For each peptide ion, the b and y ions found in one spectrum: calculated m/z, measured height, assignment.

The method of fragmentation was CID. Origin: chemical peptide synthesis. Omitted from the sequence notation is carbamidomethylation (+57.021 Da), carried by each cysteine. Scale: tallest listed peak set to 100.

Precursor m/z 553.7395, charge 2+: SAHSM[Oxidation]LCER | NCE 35
159.076	1	b2
175.119	3	y1
192.087	1	b4^2+
289.142	1	y4^2+
296.135	10	b3
304.162	2	y2
322.147	1	b6^2+
362.659	1	y5^2+
383.167	5	b4
402.162	1	b7^2+
406.175	1	y6^2+
464.192	7	y3
474.705	100	y7^2+
510.223	5	y8^2+
530.203	7	b5
577.276	7	y4
643.287	4	b6
724.312	9	y5
803.317	2	b7
811.344	34	y6
932.360	5	b8
948.403	1	y7
1019.440	1	y8

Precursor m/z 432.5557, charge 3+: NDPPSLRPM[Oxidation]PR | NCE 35
175.119	2	y1
210.107	1	y3^2+
230.077	14	b2
258.634	1	y4^2+
272.172	1	y2
327.130	2	b3
336.684	2	y5^2+
390.704	1	b7^2+
419.207	1	y3
424.183	3	b4
436.742	1	y7^2+
485.269	19	y8^2+
511.215	1	b5
512.748	1	b9^2+
516.260	1	y4
533.795	100	y9^2+
561.274	1	b10^2+
591.308	5	y10^2+
624.299	1	b6
672.361	1	y5
780.400	1	b7
877.453	1	b8

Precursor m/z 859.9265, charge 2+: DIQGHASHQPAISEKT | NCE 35
248.160	2	y2
357.177	1	b3
377.203	2	y3
414.198	1	b4
437.237	1	y8^2+
464.235	27	y4
487.726	5	b9^2+
505.767	2	y9^2+
536.252	2	b10^2+
549.283	1	y10^2+
551.257	12	b5
571.771	18	b11^2+
577.319	8	y5
584.801	1	y11^2+
622.294	20	b6
628.313	24	b12^2+
648.356	3	y6
653.331	7	y12^2+
671.829	5	b13^2+
681.842	11	y13^2+
709.326	13	b7
736.350	38	b14^2+
745.409	74	y7
800.397	65	b15^2+
802.413	40	y15^2+
846.385	17	b8
873.468	3	y8
974.444	100	b9
1010.527	14	y9
1071.497	2	b10
1097.559	24	y10
1142.534	18	b11
1168.596	23	y11
1255.618	77	b12
1305.655	4	y12
1342.650	6	b13
1362.676	6	y13
1471.692	15	b14
1490.735	1	y14

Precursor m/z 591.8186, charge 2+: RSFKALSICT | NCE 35
244.140	7	b2
280.096	60	y2
295.674	1	b5^2+
352.216	4	b6^2+
391.209	11	b3
393.180	8	y3
395.732	5	b7^2+
396.718	2	y7^2+
452.274	11	b8^2+
470.252	1	y8^2+
480.212	6	y4
513.768	2	y9^2+
519.304	37	b4
532.289	38	b9^2+
664.333	4	y6
703.425	63	b6
790.457	20	b7
792.428	4	y7
903.541	100	b8
939.497	1	y8
1026.529	3	y9
1063.572	3	b9

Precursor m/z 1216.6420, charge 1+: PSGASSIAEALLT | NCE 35
400.183	4	b5
417.271	1	y4
487.215	1	b6
546.313	1	y5
600.299	7	b7
617.350	1	y6
671.336	9	b8
730.435	1	y7
800.378	14	b9
817.467	1	y8
871.416	30	b10
904.499	1	y9
975.536	1	y10
984.500	70	b11
1032.557	1	y11
1097.584	100	b12
1119.589	1	y12

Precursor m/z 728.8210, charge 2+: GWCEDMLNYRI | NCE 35
244.108	8	b2
288.203	18	y2
404.139	15	b3
405.221	7	y6^2+
451.266	32	y3
527.255	4	y8^2+
533.181	8	b4
565.309	62	y4
607.271	83	y9^2+
648.208	11	b5
663.274	100	b10^2+
678.393	39	y5
700.310	31	y10^2+
779.249	14	b6
809.434	19	y6
892.333	34	b7
924.461	25	y7
1006.376	15	b8
1053.503	35	y8
1169.439	13	b9
1213.534	25	y9
1325.540	1	b10
1399.613	1	y10

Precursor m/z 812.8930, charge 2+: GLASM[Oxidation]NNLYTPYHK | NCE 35
242.150	1	b3
284.172	8	y2
329.182	2	b4
447.235	4	y3
476.217	1	b5
518.267	1	y8^2+
544.288	100	y4
575.288	1	y9^2+
590.260	2	b6
645.336	58	y5
648.806	4	y10^2+
692.322	33	y11^2+
704.303	6	b7
727.840	40	y12^2+
739.840	6	b13^2+
784.382	3	y13^2+
817.387	1	b8
921.483	16	y7
980.451	13	b9
1035.526	13	y8
1081.498	22	b10
1149.569	19	y9
1178.551	1	b11
1296.604	5	y10
1341.614	4	b12
1383.636	5	y11
1454.673	1	y12
1478.673	7	b13